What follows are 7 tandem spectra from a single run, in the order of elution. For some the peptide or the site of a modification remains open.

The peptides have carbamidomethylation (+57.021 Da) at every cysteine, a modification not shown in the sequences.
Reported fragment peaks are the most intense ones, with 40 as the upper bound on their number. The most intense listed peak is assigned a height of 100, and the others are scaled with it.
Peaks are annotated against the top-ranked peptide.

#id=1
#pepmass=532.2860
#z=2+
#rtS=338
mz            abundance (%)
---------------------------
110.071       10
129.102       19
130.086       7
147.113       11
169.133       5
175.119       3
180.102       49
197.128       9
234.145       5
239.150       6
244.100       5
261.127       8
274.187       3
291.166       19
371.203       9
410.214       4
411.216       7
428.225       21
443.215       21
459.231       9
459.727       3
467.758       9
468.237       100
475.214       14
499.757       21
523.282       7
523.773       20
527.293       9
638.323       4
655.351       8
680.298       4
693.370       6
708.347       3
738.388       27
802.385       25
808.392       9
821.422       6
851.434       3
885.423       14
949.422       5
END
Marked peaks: 129.102 y1-H2O, 130.086 y1-NH3, 147.113 y1, 239.150 b2-NH3, 371.203 b3, 459.231 b7²⁺, 523.282 p-H2O²⁺, 523.773 p-NH3²⁺, 693.370 y5, 808.392 y6
What it could be:
1) VRDW(ox)STRK (very low)

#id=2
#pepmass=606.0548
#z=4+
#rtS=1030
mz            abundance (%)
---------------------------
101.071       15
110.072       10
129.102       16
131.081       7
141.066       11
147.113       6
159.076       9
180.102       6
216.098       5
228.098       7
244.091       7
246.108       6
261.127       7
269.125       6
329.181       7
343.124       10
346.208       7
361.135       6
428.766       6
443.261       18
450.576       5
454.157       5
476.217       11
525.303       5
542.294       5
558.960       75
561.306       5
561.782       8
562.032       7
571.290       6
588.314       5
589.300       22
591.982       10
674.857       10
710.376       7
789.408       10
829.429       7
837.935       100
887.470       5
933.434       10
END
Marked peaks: 101.071 immonium Q, 110.072 immonium H, 131.081 a2, 141.066 b2-H2O, 159.076 b2, 216.098 internal QD-CO, 228.098 internal SSA-H2O, 244.091 internal QD, 246.108 internal SSA, 269.125 b3-H2O, 361.135 internal DSSA, 542.294 y10²⁺, 558.960 y16³⁺, 591.982 y17³⁺, 674.857 y12²⁺, 710.376 y13²⁺, 789.408 y15²⁺, 829.429 y16-NH3²⁺, 837.935 y16²⁺, 887.470 y17²⁺
What it could be:
1) GTQDSSAVPSAAHQEAPVTSRPAR isolated at M+1 (fairly high)

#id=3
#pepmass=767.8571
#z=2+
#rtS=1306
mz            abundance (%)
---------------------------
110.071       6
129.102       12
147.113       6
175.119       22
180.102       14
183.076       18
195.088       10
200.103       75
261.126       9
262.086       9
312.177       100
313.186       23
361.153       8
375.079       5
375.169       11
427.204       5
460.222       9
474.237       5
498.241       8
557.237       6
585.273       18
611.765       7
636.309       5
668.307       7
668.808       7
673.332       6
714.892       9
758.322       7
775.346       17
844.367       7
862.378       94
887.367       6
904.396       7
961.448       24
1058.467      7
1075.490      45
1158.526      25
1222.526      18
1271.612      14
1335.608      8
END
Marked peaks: 110.071 immonium H, 175.119 y1, 183.076 b2-NH3, 200.103 b2, 261.126 internal IM(ox), 262.086 internal M(ox)N, 312.177 y2, 313.186 b3, 361.153 internal M(ox)NV, 375.169 internal IM(ox)N, 427.204 y3, 460.222 b4, 474.237 internal IM(ox)NV, 498.241 y4, 557.237 b5-NH3, 585.273 y5, 611.765 y10²⁺, 636.309 y11-CH4SO²⁺, 668.307 y11²⁺, 668.808 y11²⁺ 13C, 673.332 b6, 758.322 y6-NH3, 775.346 y6, 844.367 y7-H2O, 862.378 y7, 961.448 y8, 1058.467 y9-NH3, 1075.490 y9, 1158.526 y10-CH4SO, 1222.526 y10, 1271.612 y11-CH4SO, 1335.608 y11
What it could be:
1) AQIM(ox)NVSW(kyn)SADHR (fairly high)

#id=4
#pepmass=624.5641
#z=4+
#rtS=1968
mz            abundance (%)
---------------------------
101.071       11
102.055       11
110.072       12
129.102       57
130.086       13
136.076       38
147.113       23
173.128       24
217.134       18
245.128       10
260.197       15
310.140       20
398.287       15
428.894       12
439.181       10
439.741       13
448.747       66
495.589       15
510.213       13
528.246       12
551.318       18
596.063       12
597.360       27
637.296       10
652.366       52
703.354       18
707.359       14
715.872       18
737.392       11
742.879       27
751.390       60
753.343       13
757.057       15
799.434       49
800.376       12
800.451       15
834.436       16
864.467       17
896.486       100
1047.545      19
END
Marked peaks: 101.071 immonium Q, 102.055 immonium E, 129.102 y1-H2O, 130.086 y1-NH3, 136.076 immonium Y, 147.113 y1, 217.134 internal PF-CO, 245.128 internal PF, 260.197 y2, 310.140 internal PPD, 398.287 b3, 439.181 internal PPDE, 439.741 y7-H2O²⁺, 448.747 y7²⁺, 551.318 y4, 637.296 internal PFTYQ, 652.366 y5, 703.354 y12²⁺, 715.872 b14-H3PO4²⁺, 751.390 b15-H3PO4²⁺, 799.434 y6, 800.376 b15²⁺, 864.467 b9-H3PO4, 896.486 y7
What it could be:
1) KLRPGS(ph)GGEKPPDEAPFTYQLK (fairly high)

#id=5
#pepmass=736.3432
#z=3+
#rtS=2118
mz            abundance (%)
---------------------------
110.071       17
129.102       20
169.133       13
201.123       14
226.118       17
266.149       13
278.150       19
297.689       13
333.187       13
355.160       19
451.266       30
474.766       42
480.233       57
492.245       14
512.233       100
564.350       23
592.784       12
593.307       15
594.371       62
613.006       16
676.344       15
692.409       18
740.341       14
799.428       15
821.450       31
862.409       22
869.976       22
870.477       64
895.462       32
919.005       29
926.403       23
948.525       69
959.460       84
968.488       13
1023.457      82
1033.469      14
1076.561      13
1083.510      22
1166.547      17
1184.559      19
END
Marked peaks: 110.071 immonium H, 201.123 b2, 333.187 y3, 451.266 b4, 512.233 y9²⁺, 564.350 b5, 592.784 b10²⁺, 692.409 b6, 740.341 y6, 821.450 b7, 926.403 y8, 968.488 b8, 1023.457 y9, 1083.510 b9, 1166.547 b10-H2O, 1184.559 b10
What it could be:
1) ISIHIQEM(ox)DTPGEMLM(diox)TGR (low)
2) ISIHIQEM(ox)DTPGEM(diox)LMTGR (low)
Too few site-determining ions to place the modification firmly.

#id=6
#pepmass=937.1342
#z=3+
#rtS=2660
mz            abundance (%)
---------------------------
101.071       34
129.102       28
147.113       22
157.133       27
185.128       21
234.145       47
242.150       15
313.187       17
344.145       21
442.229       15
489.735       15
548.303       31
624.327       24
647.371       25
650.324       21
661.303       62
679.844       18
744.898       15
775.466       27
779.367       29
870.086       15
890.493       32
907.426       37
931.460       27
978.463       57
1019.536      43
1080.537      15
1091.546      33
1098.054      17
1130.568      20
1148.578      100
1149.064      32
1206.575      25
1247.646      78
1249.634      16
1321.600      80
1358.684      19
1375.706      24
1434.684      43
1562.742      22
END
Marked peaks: 101.071 immonium Q, 129.102 y1-H2O, 147.113 y1, 157.133 a2, 185.128 b2, 234.145 y2, 242.150 internal LQ, 313.187 b3, 344.145 internal LDD, 442.229 b4, 489.735 b9²⁺, 548.303 y5, 624.327 y11²⁺, 647.371 y6, 650.324 b6, 661.303 b12²⁺, 679.844 y12-NH3²⁺, 744.898 y13²⁺, 775.466 y7, 779.367 b7, 890.493 y8, 907.426 b8, 931.460 p-NH3³⁺, 978.463 b9, 1019.536 y9, 1080.537 y19²⁺, 1091.546 b10, 1130.568 y10-H2O, 1148.578 y10, 1149.064 y20²⁺, 1206.575 b11, 1247.646 y11, 1321.600 b12, 1358.684 y12-NH3, 1375.706 y12, 1434.684 b13, 1562.742 b14
What it could be:
1) ALQEAHQ(deam)QALDDLQVEEDKVNSLSK (fairly high)

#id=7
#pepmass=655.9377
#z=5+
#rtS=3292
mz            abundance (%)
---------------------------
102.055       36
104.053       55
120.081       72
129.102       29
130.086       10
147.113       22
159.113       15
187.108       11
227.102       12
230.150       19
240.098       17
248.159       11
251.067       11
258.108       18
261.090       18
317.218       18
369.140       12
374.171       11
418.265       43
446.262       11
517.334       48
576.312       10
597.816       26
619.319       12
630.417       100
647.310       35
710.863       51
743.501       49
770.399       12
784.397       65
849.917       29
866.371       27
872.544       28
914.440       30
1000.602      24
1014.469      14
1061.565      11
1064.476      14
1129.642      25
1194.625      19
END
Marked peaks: 102.055 immonium E, 104.053 immonium M, 120.081 immonium F, 129.102 y1-H2O, 130.086 y1-NH3, 147.113 y1, 159.113 y3²⁺, 187.108 internal SV, 227.102 internal PE, 230.150 b2, 240.098 internal EQ-H2O, 258.108 internal EQ, 261.090 internal ME, 317.218 y3, 374.171 internal PEF, 418.265 y4, 517.334 y5, 576.312 b5, 597.816 b11²⁺, 619.319 internal PIHAEA, 630.417 y6, 710.863 b13²⁺, 743.501 y7, 784.397 b14²⁺, 849.917 b15²⁺, 872.544 y8, 914.440 b16²⁺, 1000.602 y9, 1014.469 b18-H2O²⁺, 1129.642 y10, 1194.625 b11
What it could be:
1) TKQFAPIHAEAPEFMEMSVEQEILVTGIK isolated at M+2 (high)

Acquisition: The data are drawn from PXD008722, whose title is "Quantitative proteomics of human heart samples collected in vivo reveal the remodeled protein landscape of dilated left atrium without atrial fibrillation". Species of origin: Homo sapiens. Conditions of this sample: material: right atrium biopsy; clinical group: mitral valve regurgitation; fraction: 9. Protease for the digest: trypsin. MS2 spectra: HCD, acquired on Q Exactive.